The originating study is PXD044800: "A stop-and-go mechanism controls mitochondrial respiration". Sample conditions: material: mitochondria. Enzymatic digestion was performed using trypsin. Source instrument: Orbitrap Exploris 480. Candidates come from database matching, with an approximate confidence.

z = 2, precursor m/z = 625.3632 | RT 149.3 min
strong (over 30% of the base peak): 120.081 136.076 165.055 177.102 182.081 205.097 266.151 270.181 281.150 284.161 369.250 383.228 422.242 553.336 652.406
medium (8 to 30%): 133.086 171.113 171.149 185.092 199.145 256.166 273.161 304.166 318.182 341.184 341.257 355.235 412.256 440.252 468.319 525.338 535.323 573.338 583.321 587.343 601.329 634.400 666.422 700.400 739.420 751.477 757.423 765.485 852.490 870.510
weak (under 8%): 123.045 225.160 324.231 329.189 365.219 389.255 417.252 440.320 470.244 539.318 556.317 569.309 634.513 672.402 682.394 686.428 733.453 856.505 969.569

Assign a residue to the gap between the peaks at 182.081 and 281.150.
Gap 99.069: valine (V), residue mass 99.068.

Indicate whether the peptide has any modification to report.
Modifications to report: none.

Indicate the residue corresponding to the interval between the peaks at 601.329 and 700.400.
The peaks are 99.071 apart, matching valine (V) with residue mass 99.068.

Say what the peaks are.
182.081: y1 +Y, 281.150: y2 +V, 205.097: b2 +GF, 318.182: b3 +L, 601.329: b6 +PSV, 700.400: b7 +V, 757.423: b8 +G, 870.510: b9 +I, 969.569: b10 +V, 583.321: b6-H2O, 682.394: b7-H2O, 739.420: b8-H2O, 852.490: b9-H2O, 177.102: a2, 573.338: a6, 256.166: internal-VVG, 266.151: internal-PSV-H2O, 270.181: internal-VGI, 284.161: internal-PSV, 369.250: internal-VVGI, 383.228: internal-PSVV, 440.252: internal-PSVVG, 553.336: internal-PSVVGI, 120.081: immonium F, 136.076: immonium Y

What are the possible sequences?
GFLPSVVGIVVY (almost certain)

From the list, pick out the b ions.
b2, b3, b6, b7, b8, b9 and b10.

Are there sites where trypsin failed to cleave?
Missed sites: 0.

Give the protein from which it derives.
ADP,ATP carrier protein 2 (PET9, P18239), residues 192 to 203.